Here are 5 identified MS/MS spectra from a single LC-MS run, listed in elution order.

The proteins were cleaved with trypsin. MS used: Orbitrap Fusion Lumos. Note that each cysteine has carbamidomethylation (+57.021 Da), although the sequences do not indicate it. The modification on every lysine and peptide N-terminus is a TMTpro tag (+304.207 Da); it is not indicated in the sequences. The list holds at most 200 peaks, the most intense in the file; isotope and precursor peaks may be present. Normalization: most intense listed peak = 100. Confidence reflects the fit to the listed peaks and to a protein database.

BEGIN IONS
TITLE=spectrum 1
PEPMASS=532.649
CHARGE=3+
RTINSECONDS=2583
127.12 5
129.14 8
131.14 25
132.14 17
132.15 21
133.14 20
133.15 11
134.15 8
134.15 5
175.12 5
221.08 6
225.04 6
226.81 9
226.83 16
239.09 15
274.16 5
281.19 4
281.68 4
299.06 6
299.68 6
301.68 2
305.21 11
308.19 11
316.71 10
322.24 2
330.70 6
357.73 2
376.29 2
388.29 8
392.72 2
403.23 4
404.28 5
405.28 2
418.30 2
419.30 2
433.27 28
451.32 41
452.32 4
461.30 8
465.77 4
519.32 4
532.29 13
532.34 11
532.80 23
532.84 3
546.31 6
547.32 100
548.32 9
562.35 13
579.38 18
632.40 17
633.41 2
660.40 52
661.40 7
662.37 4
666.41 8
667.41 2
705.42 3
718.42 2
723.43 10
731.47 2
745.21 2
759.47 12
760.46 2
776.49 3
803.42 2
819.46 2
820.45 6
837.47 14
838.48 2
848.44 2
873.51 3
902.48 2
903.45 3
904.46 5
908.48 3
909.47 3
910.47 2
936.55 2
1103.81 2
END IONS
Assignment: QNIVNGSQK
Assignment confidence: confident
What each peak is:
547.32,b2
660.40,b3
451.32,y1
433.27,b1
131.14,reporter
132.15,reporter
133.14,reporter
579.38,y2
632.40,a3
132.14,reporter
837.47,y5
562.35,y2-NH3
759.47,b4
133.15,reporter
305.21,tag ion
723.43,y4
548.32,b2 isotope
129.14,reporter
134.15,reporter
666.41,y3
661.40,b3 isotope
820.45,y5-NH3
127.12,reporter
134.15,reporter
519.32,a2
281.68,y2-NH3²⁺
452.32,y1 isotope
873.51,b5
705.42,y4-H2O
731.47,a4
819.46,y5-H2O
838.48,y5 isotope
633.41,a3 isotope
405.28,a1
936.55,y6
667.41,y3 isotope
760.46,b4 isotope

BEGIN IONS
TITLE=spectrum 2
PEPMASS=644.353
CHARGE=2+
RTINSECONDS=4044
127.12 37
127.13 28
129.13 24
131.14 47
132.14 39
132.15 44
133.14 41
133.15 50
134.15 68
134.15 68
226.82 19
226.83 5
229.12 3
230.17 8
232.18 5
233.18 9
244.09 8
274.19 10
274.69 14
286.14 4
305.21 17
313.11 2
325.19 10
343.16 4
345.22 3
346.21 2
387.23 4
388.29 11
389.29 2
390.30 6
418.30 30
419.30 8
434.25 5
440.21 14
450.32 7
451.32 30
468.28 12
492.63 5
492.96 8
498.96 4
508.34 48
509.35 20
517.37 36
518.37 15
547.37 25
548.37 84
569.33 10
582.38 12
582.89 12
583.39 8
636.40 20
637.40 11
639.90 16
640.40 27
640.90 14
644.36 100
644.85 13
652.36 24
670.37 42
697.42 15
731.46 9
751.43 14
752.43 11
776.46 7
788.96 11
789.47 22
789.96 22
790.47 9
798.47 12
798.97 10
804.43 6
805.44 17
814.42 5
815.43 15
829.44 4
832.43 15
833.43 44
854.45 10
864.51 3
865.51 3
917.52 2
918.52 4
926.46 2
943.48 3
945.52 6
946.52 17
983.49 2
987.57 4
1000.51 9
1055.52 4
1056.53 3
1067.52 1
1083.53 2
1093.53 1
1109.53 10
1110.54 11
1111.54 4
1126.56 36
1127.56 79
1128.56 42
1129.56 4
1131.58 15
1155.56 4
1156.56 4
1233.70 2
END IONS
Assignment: EFTFNGIR
Assignment confidence: fairly confident
What each peak is:
644.36,parent²⁺
134.15,reporter
134.15,reporter
133.15,reporter
131.14,reporter
132.15,reporter
133.14,reporter
132.14,reporter
127.12,reporter
127.13,reporter
129.13,reporter
305.21,tag ion
644.85,parent²⁺ isotope
854.45,y7
1000.51,b6
434.25,b1
829.44,b4
943.48,b5
345.22,y3
926.46,b5-NH3
Further peaks fit a co-eluting peptide: IVVDKDNTTIIDGAGK/4 at m/z 643.64, with y1 451.32, y2 508.34, b2 517.37, y4 636.40, b4 731.46, y5 751.43, y6 864.51

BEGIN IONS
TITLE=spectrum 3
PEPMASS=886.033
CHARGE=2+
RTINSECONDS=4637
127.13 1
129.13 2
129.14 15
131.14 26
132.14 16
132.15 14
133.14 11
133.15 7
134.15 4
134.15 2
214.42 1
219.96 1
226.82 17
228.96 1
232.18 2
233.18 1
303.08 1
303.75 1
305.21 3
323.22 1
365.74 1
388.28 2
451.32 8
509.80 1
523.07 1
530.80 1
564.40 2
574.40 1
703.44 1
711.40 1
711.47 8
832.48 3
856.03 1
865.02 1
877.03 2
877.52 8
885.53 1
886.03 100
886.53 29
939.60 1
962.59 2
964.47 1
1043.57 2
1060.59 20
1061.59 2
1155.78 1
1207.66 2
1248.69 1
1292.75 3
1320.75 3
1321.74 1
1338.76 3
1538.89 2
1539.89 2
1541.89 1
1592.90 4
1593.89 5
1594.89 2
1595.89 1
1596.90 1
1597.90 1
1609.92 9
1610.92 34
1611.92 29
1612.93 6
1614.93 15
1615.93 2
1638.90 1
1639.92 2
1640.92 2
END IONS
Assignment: LREELDFLK
Assignment confidence: confident
What each peak is:
886.03,parent²⁺
886.53,parent²⁺ isotope
131.14,reporter
1060.59,b6
132.14,reporter
129.14,reporter
132.15,reporter
133.14,reporter
451.32,y1
877.52,parent-NH3²⁺
711.47,y3
133.15,reporter
134.15,reporter
832.48,b4
1320.75,b8
305.21,tag ion
1292.75,a8
1061.59,b6 isotope
134.15,reporter
1207.66,b7
877.03,parent-H2O²⁺
564.40,y2
129.13,reporter
1043.57,b6-NH3
127.13,reporter
574.40,b2
703.44,b3
530.80,b6²⁺
1321.74,b8 isotope

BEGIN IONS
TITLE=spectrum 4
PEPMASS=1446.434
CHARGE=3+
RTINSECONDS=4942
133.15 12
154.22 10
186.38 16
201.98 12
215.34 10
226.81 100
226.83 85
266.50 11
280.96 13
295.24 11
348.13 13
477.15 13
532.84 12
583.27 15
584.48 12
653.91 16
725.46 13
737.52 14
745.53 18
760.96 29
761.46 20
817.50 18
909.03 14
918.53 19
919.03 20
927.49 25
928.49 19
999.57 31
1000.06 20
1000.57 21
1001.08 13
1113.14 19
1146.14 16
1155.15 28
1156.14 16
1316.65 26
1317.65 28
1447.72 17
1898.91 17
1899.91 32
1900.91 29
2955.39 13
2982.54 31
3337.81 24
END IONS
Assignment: KGGVNVAAGTGISNYINTIPVEEQPEYPGNLELER
Assignment confidence: fairly confident
What each peak is:
1899.91,y16 isotope
999.57,b15²⁺
760.96,b11²⁺
1900.91,y16 2nd isotope
1155.15,b18-NH3²⁺
1317.65,y11 isotope
1316.65,y11
927.49,y8
761.46,b11²⁺ isotope
1113.14,b17²⁺
817.50,b12²⁺
1898.91,y16
737.52,b1
909.03,b14-H2O²⁺
133.15,reporter
532.84,b5²⁺

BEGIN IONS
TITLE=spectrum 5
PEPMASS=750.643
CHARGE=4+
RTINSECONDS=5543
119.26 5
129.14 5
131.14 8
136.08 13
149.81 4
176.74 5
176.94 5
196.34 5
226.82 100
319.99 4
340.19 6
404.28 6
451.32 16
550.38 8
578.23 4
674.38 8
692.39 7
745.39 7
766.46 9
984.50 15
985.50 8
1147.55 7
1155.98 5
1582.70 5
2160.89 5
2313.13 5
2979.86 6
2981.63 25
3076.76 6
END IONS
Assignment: VSGGSYEYFEGMGLPELISEVK
Assignment confidence: fairly confident
What each peak is:
451.32,y1
984.50,b7
136.08,immonium Y
766.46,y4
550.38,y2
674.38,b5-H2O
131.14,reporter
985.50,b7 isotope
1147.55,b8
692.39,b5
340.19,LPE internal
404.28,b1
129.14,reporter